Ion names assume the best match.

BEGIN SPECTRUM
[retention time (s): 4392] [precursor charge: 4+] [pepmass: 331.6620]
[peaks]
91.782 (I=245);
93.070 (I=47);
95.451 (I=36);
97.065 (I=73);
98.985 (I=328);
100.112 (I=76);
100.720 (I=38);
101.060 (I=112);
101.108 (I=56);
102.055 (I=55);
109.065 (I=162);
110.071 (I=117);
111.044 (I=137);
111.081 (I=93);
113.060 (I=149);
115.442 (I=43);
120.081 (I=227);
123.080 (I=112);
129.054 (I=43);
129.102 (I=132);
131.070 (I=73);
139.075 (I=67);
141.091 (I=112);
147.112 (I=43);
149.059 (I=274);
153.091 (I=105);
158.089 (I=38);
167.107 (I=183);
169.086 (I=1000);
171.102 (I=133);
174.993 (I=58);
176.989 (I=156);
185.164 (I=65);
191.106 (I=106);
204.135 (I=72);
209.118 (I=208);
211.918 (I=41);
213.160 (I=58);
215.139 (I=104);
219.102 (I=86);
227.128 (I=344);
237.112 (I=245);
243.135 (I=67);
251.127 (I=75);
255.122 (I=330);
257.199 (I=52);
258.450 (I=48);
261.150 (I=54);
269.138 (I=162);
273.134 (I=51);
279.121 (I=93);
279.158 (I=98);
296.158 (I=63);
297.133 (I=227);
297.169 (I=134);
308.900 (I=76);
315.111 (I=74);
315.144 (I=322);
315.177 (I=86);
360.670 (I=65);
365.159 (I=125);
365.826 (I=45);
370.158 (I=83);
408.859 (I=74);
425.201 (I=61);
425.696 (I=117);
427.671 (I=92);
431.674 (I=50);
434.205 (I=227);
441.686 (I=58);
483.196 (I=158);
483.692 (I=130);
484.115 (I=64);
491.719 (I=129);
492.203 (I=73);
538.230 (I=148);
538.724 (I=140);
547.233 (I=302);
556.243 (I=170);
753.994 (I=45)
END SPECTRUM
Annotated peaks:
| m/z | ion |
|---|---|
| 147.112 | y1 |
| 204.135 | y2 |
| 171.102 | y3(2+) |
| 360.670 | y6(2+) |
| 434.205 | y7(2+) |
| 491.719 | y8(2+) |
| 556.243 | y9(2+) |
| 408.859 | y10(3+) |
| 213.160 | b2 |
| 129.102 | y1-18 |
| 425.201 | y7-18(2+) |
| 425.696 | y7-17(2+) |
| 547.233 | y9-18(2+) |
| 185.164 | a2 |
| 101.108 | imm(K) |
| 102.055 | imm(E) |
| 110.071 | imm(H) |
| 120.081 | imm(F) |
First choice: VLEDFVEIHGK, carrying a calcium ion in place of two protons (+37.947 Da) at an undetermined site
Reliability: strong, 90%
Alternatives: nothing close
Species: Mus musculus

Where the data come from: The sample under study is from Mus musculus. The sample was digested using trypsin. Peptides were fragmented with HCD and the spectra were recorded on Q Exactive.